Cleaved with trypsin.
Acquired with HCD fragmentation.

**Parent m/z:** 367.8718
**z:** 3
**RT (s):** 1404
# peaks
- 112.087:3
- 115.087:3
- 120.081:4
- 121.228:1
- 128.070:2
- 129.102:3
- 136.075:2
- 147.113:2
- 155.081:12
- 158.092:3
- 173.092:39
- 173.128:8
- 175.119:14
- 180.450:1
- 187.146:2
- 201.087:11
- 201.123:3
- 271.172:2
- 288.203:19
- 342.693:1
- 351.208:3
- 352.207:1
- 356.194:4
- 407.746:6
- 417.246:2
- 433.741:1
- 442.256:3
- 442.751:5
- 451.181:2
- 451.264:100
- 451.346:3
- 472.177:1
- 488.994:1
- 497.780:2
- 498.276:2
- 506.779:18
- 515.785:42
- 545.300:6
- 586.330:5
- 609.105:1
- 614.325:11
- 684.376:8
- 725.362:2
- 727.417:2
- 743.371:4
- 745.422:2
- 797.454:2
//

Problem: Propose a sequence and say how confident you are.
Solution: AESLRQELR
Posterior probability: 0.99

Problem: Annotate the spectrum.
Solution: 175.12 -> y1+; 288.20 -> y2+; 417.25 -> y3+; 545.30 -> y4+; 351.21 -> y5++; 407.75 -> y6++; 451.26 -> y7++; 515.79 -> y8++; 201.09 -> b2+; 158.09 -> y1-NH3+; 684.38 -> y5-NH3+; 342.69 -> y5-NH3++; 442.26 -> y7-H2O++; 442.75 -> y7-NH3++; 506.78 -> y8-H2O++; 173.09 -> a2+; 173.13 -> int SL-CO; 201.12 -> int SL; 112.09 -> immonium R-NH3

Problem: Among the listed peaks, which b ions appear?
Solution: b2.

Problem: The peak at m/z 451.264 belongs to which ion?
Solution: The ion at m/z 451.264 is y7++, corresponding to the last 7 residues (SLRQELR), charge 2+.

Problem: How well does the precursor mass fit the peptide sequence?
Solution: Since the calculated m/z is 367.8719, the error works out to -0.2 ppm.

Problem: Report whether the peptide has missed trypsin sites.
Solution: Missed cleavages: 1; C-terminal to R5.